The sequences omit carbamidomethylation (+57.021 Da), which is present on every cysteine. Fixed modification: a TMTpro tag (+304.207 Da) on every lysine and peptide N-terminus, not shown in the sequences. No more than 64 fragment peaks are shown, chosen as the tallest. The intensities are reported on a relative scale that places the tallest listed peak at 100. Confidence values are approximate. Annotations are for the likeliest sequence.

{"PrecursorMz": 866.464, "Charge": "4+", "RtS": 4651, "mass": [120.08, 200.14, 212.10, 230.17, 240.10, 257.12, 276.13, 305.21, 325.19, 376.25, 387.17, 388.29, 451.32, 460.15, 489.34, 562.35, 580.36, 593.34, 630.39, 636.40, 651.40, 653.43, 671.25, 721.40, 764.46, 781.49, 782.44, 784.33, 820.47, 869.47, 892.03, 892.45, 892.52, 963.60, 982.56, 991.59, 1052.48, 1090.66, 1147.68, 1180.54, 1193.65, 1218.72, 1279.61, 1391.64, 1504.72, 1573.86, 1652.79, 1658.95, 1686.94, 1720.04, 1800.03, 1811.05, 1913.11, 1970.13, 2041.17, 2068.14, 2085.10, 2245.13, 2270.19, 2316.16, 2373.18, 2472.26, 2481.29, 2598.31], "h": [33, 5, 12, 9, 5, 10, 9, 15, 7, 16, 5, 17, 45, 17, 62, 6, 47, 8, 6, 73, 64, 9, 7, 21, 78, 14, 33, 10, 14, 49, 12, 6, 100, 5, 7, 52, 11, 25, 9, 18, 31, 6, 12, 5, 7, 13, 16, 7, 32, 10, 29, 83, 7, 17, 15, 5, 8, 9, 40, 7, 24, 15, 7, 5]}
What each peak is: 451.32 y1, 580.36 y2, 651.40 y3, 782.44 y4, 869.47 y5, 982.56 y6, 1193.65 y8, 1652.79 y12, 2085.10 y13, 2245.13 y14, 2316.16 y15, 2373.18 y16, 2472.26 y17, 376.25 b1, 489.34 b2, 636.40 b3, 764.46 b4, 892.52 b5, 991.59 b6, 1090.66 b7, 1147.68 b8, 1218.72 b9, 1811.05 b11, 2068.14 b13, 2270.19 b15, 2481.29 b17, 562.35 y2-H2O, 963.60 a6, 212.10 PN internal, 257.12 QQ internal, 276.13 FQ internal, 325.19 PNL internal, 460.15 PCSD internal, 593.34 CK internal, 671.25 PCSDPN internal, 721.40 GACK internal, 120.08 imm F, 305.21 tag ion
Peptide: ALFQQVVGACKPCSDPNLSMAEK (confidence 99%)
Formula: C132[13C]21H251N33[15N]6O44S3; Backbone bonds with an ion: 19 of 22; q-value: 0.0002; Species: Rattus norvegicus; Precursor neutral mass: 3461.827 Da; Order taken from the database: P12-C13, S14-D15, P16-N17

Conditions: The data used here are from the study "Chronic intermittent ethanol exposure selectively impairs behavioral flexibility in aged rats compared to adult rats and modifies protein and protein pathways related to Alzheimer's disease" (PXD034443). The specimen is from Rattus norvegicus. The sample: material: hippocampus; time: young adult (8 weeks old at start); tmt mix: ethanol gavage and water gavage rats; fraction: 17. Protein cleavage by trypsin. Instrument of acquisition: Q Exactive HF.